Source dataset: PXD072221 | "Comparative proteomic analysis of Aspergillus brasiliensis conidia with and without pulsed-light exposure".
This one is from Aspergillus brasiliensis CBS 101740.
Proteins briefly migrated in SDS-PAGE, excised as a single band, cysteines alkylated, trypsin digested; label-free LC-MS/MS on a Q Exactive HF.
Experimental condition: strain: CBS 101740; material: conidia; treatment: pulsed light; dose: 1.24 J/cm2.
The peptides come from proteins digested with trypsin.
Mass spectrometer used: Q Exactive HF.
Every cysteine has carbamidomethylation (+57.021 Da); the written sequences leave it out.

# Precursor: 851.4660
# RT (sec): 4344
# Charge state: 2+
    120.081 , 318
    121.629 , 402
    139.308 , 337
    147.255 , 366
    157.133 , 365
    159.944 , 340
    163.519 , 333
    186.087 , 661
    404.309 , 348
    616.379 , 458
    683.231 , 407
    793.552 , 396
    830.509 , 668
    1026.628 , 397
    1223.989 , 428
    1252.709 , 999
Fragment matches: 616.379 y5 | 830.509 y7 +TL | 186.087 b2 +AN | 1026.628 y9-CH4SO
First choice: ANVTPEM[Oxidation]LTLLSQLR
Estimated probability: 0.60